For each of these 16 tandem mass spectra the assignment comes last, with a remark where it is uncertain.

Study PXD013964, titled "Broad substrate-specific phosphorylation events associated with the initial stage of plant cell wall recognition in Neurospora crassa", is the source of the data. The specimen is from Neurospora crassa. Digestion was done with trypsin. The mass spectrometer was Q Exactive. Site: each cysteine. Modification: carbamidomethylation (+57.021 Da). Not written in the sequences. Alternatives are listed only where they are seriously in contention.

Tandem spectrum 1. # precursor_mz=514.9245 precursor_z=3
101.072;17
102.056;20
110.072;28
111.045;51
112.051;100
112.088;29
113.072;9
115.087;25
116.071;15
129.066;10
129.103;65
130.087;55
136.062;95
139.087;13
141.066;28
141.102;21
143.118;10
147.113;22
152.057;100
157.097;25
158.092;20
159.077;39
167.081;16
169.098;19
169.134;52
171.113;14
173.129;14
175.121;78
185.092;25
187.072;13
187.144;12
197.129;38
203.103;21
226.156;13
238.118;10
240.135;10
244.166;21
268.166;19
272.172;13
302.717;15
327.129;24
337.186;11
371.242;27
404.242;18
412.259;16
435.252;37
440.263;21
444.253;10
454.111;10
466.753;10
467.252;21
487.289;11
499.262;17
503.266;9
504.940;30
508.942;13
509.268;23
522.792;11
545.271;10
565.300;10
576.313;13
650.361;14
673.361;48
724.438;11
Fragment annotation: 102.056 (immonium E); 129.103 (y1-18); 130.087 (y1-17); 147.113 (y1); 159.077 (a2); 187.072 (b2); 226.156 (y2-18); 244.166 (y2); 404.242 (y8-98^2+); 412.259 (y4); 545.271 (y10^2+); 724.438 (y7)
Sequences that fit: {"GEPVAPST(+79.97)PSKPAPK": "leaning, 80%", "GEPVAPS(+79.97)TPSKPAPK": "doubtful, 5%"}

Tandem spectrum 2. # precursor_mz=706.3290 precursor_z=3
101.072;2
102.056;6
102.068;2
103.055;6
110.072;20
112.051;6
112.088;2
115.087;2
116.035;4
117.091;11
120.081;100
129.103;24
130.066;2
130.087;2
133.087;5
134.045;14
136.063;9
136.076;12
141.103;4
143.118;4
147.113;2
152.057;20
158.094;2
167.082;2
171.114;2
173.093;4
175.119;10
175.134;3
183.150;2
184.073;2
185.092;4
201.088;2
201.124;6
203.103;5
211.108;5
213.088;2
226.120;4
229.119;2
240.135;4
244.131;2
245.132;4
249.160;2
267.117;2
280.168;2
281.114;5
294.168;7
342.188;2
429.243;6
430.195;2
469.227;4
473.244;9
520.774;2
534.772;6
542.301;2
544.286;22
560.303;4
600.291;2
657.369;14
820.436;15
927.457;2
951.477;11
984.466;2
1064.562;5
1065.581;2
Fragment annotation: 110.072 (immonium H); 112.088 (immonium R-17); 136.076 (immonium Y); 185.092 (y2-18); 203.103 (y2); 294.168 (b2); 342.188 (AGGR internal); 473.244 (y5); 534.772 (b9-98^2+); 544.286 (y6); 600.291 (b10-98^2+); 657.369 (y7); 820.436 (y8); 951.477 (y9); 1064.562 (y10)
Sequences that fit: {"HRSKS(+79.97)PS(+79.97)LLMYLAGGRPS": "tentative, 45%", "HRS(+79.97)KS(+79.97)PSLLMYLAGGRPS": "doubtful, 35%", "HRS(+79.97)KSPS(+79.97)LLMYLAGGRPS": "doubtful, 10%"}

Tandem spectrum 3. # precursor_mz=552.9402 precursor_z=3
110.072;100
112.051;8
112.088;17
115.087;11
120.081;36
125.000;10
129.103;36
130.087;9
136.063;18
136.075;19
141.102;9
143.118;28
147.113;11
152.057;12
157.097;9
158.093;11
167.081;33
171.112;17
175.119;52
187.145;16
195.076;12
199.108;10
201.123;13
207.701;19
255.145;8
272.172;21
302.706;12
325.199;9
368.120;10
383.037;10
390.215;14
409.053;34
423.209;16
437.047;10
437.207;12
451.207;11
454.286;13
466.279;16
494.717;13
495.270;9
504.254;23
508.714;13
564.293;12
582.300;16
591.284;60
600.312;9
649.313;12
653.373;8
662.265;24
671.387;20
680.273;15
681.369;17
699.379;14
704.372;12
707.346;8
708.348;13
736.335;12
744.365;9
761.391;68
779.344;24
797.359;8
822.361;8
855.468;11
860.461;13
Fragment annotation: 112.088 (immonium R-17); 158.093 (y1-17); 175.119 (y1); 325.199 (b3-98); 368.120 (S(+79.97)VT internal); 390.215 (y4); 504.254 (y5); 591.284 (y6); 600.312 (b6-98); 680.273 (b6-18); 699.379 (b7-98); 704.372 (y7); 744.365 (y8-17); 761.391 (y8); 779.344 (b7-18); 797.359 (b7); 855.468 (b9-98); 860.461 (y9)
Sequences that fit: {"RS(+79.97)VTSSVVGLSNGSAR": "tentative, 50%", "RSVT(+79.97)SSVVGLSNGSAR": "doubtful, 30%", "RSVTS(+79.97)SVVGLSNGSAR": "doubtful, 15%"}

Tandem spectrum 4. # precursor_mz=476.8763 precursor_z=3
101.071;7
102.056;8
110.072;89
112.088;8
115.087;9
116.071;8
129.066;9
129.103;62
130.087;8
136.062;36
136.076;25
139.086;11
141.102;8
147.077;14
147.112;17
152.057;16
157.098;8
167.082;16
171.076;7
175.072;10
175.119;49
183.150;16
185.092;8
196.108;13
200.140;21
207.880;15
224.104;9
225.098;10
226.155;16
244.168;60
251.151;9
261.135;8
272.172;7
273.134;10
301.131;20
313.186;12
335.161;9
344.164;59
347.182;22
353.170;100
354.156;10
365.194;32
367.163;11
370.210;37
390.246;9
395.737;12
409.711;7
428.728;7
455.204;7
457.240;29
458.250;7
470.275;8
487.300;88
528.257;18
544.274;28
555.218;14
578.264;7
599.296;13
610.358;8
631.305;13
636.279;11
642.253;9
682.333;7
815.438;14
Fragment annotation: 110.072 (immonium H); 129.103 (y1-18); 130.087 (y1-17); 136.076 (immonium Y); 147.112 (y1); 157.098 (y3-98^2+); 200.140 (a2); 226.155 (y2-18); 244.168 (y2); 313.186 (y3-98); 347.182 (b3-18); 365.194 (b3); 370.210 (y4-98); 457.240 (y5-98); 528.257 (b4); 544.274 (y6-98); 555.218 (y5); 599.296 (b5); 631.305 (y7-98); 642.253 (y6); 682.333 (b6-18)
Sequences that fit: {"NIHYATSSSGS(+79.97)PK": "confident, 98%"}
Chemical formula: C57H90N17O24P
Bonds covered: 7 of 12

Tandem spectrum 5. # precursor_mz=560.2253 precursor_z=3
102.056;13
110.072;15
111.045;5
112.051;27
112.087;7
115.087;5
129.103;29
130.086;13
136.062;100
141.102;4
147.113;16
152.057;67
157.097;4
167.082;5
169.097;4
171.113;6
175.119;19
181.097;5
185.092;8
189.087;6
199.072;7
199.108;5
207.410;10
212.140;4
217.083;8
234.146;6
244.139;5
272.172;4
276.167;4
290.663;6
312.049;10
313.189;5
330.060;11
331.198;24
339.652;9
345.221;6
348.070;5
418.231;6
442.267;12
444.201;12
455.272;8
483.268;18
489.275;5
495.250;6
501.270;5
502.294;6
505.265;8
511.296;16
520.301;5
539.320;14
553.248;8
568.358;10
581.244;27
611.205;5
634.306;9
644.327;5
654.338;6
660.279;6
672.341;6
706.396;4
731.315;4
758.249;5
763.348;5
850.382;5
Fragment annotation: 102.056 (immonium E); 112.087 (immonium R-17); 129.103 (y1-18); 130.086 (y1-17); 147.113 (y1); 157.097 (y3-18^2+); 234.146 (y2); 244.139 (b2); 313.189 (y3-18); 331.198 (y3); 418.231 (y4); 444.201 (b4-98); 505.265 (y5); 611.205 (b5-18); 634.306 (y6); 660.279 (b6-98); 731.315 (b7-98); 758.249 (b6); 763.348 (y7); 850.382 (y8)
Sequences that fit: {"RSS(+79.97)MSEASEESSPSK": "leaning, 70%", "RS(+79.97)SMSEASEESSPSK": "doubtful, 20%", "RSSMS(+79.97)EASEESSPSK": "doubtful, 5%"}

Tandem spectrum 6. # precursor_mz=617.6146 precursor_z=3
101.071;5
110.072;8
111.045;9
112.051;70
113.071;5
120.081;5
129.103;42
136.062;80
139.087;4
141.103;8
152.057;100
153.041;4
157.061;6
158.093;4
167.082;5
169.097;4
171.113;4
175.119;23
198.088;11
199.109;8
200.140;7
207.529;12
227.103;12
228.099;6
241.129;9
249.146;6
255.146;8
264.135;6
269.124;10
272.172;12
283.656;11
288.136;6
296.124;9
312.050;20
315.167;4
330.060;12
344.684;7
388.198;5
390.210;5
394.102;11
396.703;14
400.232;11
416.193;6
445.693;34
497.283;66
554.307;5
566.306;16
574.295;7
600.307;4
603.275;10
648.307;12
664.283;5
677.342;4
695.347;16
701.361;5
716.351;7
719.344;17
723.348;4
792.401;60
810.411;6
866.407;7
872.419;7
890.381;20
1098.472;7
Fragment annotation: 101.071 (immonium Q); 158.093 (y1-17); 175.119 (y1); 200.140 (b2); 249.146 (y4^2+); 283.656 (y5-98^2+); 315.167 (b3); 394.102 (PES(+79.97) internal); 396.703 (y7-98^2+); 400.232 (y3); 445.693 (y7^2+); 497.283 (y4); 566.306 (y5-98); 603.275 (b7); 664.283 (y5); 695.347 (y6-98); 792.401 (y7-98); 872.419 (b10-18); 890.381 (y7)
Sequences that fit: {"AKDGSSGLSSAPES(+79.97)PPQR": "confident, 98%"}
Chemical formula: C72H120N23O32P
Bonds covered: 8 of 17

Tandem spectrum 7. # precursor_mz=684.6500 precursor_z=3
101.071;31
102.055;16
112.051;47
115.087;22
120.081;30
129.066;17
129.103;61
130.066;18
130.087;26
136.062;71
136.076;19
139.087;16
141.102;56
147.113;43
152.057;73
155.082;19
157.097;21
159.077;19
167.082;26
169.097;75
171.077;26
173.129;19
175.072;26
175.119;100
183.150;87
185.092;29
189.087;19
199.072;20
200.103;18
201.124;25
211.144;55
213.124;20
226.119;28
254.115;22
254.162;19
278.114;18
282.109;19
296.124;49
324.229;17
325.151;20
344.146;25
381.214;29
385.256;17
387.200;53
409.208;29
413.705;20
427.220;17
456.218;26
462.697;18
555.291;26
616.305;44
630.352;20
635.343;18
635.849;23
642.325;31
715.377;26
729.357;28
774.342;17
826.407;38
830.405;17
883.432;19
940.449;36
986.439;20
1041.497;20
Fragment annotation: 101.071 (immonium Q); 102.055 (a1); 175.119 (y1); 189.087 (a2); 199.072 (b2-18); 296.124 (b3-18); 324.229 (PII internal); 387.200 (y3); 409.208 (b4-18); 413.705 (y8-98^2+); 427.220 (b4); 456.218 (y4-98); 462.697 (y8^2+); 555.291 (y5-98); 642.325 (y6-98); 729.357 (y7-98); 826.407 (y8-98); 883.432 (y9-98); 940.449 (y10-98); 1041.497 (y11-98)
Sequences that fit: {"ESPIISSAQTGGPSSVS(+79.97)PDR": "confident, 98%"}
Chemical formula: C81H135N24O36P
Bonds covered: 4 of 19

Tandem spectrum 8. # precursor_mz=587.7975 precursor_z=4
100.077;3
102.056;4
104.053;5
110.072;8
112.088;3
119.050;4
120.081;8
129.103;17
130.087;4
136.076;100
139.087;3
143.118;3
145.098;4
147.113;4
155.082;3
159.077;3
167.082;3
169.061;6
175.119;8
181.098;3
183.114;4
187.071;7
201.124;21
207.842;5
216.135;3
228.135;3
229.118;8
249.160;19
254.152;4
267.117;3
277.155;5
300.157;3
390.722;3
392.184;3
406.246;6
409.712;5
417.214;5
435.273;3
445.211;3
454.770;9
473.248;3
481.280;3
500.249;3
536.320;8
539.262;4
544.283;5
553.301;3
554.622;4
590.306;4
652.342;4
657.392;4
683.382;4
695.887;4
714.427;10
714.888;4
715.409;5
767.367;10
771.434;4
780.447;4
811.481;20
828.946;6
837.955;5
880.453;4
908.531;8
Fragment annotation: 102.056 (a1); 112.088 (immonium R-17); 129.103 (y1-18); 130.087 (y1-17); 136.076 (immonium Y); 147.113 (y1); 155.082 (PG internal); 159.077 (a2); 169.061 (b2-18); 187.071 (b2); 201.124 (LD-28 internal); 216.135 (y2-18); 228.135 (GGI internal); 229.118 (LD internal); 249.160 (LY-28 internal); 277.155 (LY internal); 300.157 (b3); 392.184 (YLD internal); 406.246 (y8^2+); 445.211 (b4-18); 454.770 (y9^2+); 500.249 (DIDR internal); 714.427 (y7); 780.447 (y15-98^2+); 811.481 (y8); 837.955 (y16-98^2+); 908.531 (y9)
Sequences that fit: {"EGLYLDIDRPST(+79.97)PPGGIRPSK": "tentative, 60%", "EGLYLDIDRPS(+79.97)TPPGGIRPSK": "doubtful, 30%"}

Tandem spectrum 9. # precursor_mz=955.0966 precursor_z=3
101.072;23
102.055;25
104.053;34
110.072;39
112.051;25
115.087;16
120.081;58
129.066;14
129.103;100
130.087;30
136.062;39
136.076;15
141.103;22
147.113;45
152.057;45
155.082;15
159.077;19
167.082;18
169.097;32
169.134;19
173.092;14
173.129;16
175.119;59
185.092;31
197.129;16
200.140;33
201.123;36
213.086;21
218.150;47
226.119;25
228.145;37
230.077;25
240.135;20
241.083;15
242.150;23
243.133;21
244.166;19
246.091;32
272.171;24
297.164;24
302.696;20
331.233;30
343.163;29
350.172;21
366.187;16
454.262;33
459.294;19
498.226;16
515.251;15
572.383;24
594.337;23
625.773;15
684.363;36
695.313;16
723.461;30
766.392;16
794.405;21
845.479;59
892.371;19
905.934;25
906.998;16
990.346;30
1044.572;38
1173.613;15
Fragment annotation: 101.072 (immonium Q); 102.055 (immonium E); 104.053 (immonium M); 129.103 (y1-18); 130.087 (y1-17); 147.113 (y1); 200.140 (y2-18); 201.123 (y2-17); 218.150 (y2); 228.145 (b2); 297.164 (b3-98); 331.233 (y3); 343.163 (IND internal); 459.294 (y4); 572.383 (y5); 625.773 (b12-98^2+); 845.479 (y8); 892.371 (b9-98); 990.346 (b9); 1044.572 (y10); 1173.613 (y11)
Sequences that fit: {"RAS(+79.97)S(+79.97)SANGVMNINDLEAQGTDLQIAK": "doubtful, 35%", "RAS(+79.97)SS(+79.97)ANGVMNINDLEAQGTDLQIAK": "doubtful, 35%", "RASS(+79.97)S(+79.97)ANGVMNINDLEAQGTDLQIAK": "doubtful, 20%"}

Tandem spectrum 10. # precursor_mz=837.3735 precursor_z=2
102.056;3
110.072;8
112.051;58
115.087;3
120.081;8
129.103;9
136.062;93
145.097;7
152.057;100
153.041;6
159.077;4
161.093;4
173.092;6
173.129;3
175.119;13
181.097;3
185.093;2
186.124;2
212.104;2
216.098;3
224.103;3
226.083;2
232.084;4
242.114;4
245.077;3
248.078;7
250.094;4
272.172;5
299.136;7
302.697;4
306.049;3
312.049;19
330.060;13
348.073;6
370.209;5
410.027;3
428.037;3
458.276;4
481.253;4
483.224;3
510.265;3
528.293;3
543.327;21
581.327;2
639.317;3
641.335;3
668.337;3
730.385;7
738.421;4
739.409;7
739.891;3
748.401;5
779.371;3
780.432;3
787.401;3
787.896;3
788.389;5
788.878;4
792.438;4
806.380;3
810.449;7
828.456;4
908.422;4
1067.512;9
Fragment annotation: 159.077 (b2); 175.119 (y1); 216.098 (b3); 299.136 (b4-98); 483.224 (b6-98); 543.327 (y5); 639.317 (y12^2+); 668.337 (b8-98); 788.389 (precursor-98^2+); 810.449 (y8-98); 908.422 (y8)
Sequences that fit: {"TGGT(+79.97)PSGKPST(+79.97)PSALR": "tentative, 60%", "TGGT(+79.97)PSGKPS(+79.97)TPSALR": "doubtful, 30%"}

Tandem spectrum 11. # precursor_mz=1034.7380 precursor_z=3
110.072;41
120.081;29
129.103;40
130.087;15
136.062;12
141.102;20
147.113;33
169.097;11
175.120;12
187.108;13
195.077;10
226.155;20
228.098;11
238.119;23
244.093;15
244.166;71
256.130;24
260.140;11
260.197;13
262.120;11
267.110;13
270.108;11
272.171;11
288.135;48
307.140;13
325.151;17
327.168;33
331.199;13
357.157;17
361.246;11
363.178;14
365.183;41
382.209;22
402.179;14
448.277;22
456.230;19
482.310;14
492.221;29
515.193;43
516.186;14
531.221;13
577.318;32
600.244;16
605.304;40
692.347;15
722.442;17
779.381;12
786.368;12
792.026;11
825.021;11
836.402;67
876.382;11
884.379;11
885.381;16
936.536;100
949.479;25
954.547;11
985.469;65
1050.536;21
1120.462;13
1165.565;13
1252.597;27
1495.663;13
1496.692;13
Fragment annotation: 110.072 (immonium H); 129.103 (y1-18); 130.087 (y1-17); 147.113 (y1); 226.155 (y2-18); 244.166 (y2); 270.108 (b3-17); 331.199 (y3); 363.178 (PGAH internal); 492.221 (PGAHE internal); 515.193 (b5-18); 516.186 (b5-17); 605.304 (PGAHEL internal); 884.379 (y8); 949.479 (y9-98); 1120.462 (b11-17)
Sequences that fit: {"QGTMDPGAHELPGS(+79.97)DTEDHYS(+79.97)DAISSPK": "doubtful, 15%", "QGTMDPGAHELPGS(+79.97)DTEDHYSDAIS(+79.97)SPK": "doubtful, 10%", "QGTMDPGAHELPGSDT(+79.97)EDHYS(+79.97)DAISSPK": "doubtful, 10%", "QGTMDPGAHELPGSDT(+79.97)EDHYSDAIS(+79.97)SPK": "doubtful, 10%"}

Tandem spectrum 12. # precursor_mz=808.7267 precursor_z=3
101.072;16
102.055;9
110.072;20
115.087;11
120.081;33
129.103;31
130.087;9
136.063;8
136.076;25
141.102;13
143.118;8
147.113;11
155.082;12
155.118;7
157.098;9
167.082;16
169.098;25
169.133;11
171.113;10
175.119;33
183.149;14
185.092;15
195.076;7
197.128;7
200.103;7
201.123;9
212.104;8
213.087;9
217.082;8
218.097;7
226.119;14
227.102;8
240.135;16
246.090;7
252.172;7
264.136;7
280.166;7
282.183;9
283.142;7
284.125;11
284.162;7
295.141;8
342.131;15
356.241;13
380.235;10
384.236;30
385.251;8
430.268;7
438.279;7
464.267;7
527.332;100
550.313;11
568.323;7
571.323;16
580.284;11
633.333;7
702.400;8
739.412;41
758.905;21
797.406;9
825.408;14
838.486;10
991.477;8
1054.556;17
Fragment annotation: 102.055 (immonium E); 175.119 (y1); 282.183 (PAI internal); 356.241 (a4); 384.236 (b4); 464.267 (b5-17); 527.332 (y5); 550.313 (b6-18); 568.323 (b6); 580.284 (b12-98^2+); 739.412 (y7); 797.406 (a8); 825.408 (b8); 838.486 (y8); 991.477 (b10-98); 1054.556 (y10)
Sequences that fit: {"RGGIPSPCPS(+79.97)PAISEVPDPLAAR": "fairly confident, 90%"}
Chemical formula: C101H167N30O35PS
Bonds covered: 8 of 22

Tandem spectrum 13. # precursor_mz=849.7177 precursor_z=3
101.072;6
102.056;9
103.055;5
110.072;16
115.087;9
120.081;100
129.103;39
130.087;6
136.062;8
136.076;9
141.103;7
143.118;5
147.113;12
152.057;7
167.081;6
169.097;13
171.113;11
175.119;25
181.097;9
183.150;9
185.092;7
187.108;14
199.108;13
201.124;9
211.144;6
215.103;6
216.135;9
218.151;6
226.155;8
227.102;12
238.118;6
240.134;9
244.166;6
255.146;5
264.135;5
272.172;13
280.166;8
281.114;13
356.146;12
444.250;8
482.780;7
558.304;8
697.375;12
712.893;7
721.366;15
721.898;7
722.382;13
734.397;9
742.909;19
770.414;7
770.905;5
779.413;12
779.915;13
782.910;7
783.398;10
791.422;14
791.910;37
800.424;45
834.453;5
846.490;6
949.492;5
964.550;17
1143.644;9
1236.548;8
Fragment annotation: 120.081 (immonium F); 136.076 (immonium Y); 175.119 (y1); 199.108 (b2-17); 216.135 (b2); 255.146 (y2-17); 272.172 (y2); 444.250 (y4); 558.304 (y5); 721.366 (y6); 834.453 (y7); 949.492 (y8); 1236.548 (y11)
Sequences that fit: {"SKT(+79.97)PTLDNNLFGDDDIYNATPR": "leaning, 65%", "SKTPT(+79.97)LDNNLFGDDDIYNATPR": "doubtful, 15%", "S(+79.97)KTPTLDNNLFGDDDIYNATPR": "doubtful, 5%"}

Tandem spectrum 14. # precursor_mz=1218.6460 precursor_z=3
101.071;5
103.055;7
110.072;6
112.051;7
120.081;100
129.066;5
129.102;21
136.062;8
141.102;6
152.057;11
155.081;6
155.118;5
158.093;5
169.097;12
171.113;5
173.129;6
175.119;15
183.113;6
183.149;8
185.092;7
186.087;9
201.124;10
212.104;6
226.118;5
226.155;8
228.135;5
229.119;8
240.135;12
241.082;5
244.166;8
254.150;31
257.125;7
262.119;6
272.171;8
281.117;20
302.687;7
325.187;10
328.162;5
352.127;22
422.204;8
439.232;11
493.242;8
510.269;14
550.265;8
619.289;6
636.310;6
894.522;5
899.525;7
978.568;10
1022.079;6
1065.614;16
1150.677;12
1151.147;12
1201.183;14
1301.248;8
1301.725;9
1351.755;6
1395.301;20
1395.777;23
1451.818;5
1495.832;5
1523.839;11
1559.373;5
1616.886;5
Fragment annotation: 101.071 (immonium Q); 158.093 (y1-17); 175.119 (y1); 183.113 (b2-98); 228.135 (IGG internal); 254.150 (b3-98); 257.125 (AAN internal); 325.187 (b4-98); 328.162 (AANA internal); 352.127 (b3); 439.232 (b5-98); 510.269 (b6-98); 894.522 (y17^2+); 899.525 (y9); 978.568 (y19^2+); 1022.079 (y20^2+); 1065.614 (y21^2+); 1150.677 (y23^2+); 1201.183 (y24^2+); 1301.248 (y26^2+); 1351.755 (y27^2+); 1395.301 (y28^2+); 1451.818 (y29^2+); 1523.839 (y31^2+); 1559.373 (y32^2+)
Sequences that fit: {"S(+79.97)LAANAGSISTSLTGISSPAPIRPTQPVPIGGISLSR": "fairly confident, 90%"}
Chemical formula: C155H266N45O54P
Bonds covered: 15 of 36

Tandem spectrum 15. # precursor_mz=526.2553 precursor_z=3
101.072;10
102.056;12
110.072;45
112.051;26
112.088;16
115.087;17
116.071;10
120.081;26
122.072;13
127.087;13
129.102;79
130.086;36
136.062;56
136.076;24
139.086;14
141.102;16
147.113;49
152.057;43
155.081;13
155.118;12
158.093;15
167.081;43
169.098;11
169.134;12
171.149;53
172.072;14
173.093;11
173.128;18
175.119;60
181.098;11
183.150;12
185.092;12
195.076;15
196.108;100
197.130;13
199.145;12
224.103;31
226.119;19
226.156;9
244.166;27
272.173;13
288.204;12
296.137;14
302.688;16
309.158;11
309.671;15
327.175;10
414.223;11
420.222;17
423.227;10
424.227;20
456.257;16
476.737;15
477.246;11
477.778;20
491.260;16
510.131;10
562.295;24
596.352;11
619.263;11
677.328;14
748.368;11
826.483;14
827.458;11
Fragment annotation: 112.088 (immonium R-17); 158.093 (y1-17); 175.119 (y1); 309.671 (b6-98^2+); 327.175 (b3-98); 420.222 (y4); 424.227 (b4-98); 491.260 (y5); 562.295 (y6); 619.263 (b5); 677.328 (y7); 748.368 (y8)
Sequences that fit: {"TRS(+79.97)PPPLADAATGSR": "fairly confident, 90%", "T(+79.97)RSPPPLADAATGSR": "doubtful, 5%"}
Chemical formula: C62H106N21O25P
Bonds covered: 7 of 14

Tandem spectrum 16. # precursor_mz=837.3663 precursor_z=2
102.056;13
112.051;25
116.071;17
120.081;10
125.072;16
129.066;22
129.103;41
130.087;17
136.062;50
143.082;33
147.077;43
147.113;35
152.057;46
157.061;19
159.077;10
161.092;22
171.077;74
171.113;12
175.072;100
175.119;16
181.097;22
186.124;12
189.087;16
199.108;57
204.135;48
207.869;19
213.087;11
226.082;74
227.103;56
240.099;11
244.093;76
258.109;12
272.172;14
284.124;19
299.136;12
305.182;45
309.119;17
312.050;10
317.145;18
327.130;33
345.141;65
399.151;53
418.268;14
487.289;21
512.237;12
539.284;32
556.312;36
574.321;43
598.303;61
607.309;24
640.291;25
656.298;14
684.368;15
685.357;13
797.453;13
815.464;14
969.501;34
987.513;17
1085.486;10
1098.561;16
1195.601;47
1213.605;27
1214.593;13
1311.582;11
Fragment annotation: 102.056 (immonium E); 129.103 (y1-18); 130.087 (y1-17); 147.077 (a2); 147.113 (y1); 157.061 (b2-18); 175.072 (b2); 186.124 (y2-18); 204.135 (y2); 244.093 (b3-18); 284.124 (PEG internal); 305.182 (y3); 345.141 (b4-18); 399.151 (PEGD internal); 418.268 (y4); 487.289 (y5-98); 512.237 (PEGDL internal); 574.321 (y6-98); 607.309 (y12-98^2+); 640.291 (PEGDLQ internal); 656.298 (y12^2+); 815.464 (y8-98); 987.513 (y10-98); 1085.486 (y10); 1213.605 (y12-98); 1311.582 (y12)
Sequences that fit: {"SSSTPEGDLQSS(+79.97)LTGK": "leaning, 80%", "SSSTPEGDLQS(+79.97)SLTGK": "doubtful, 15%"}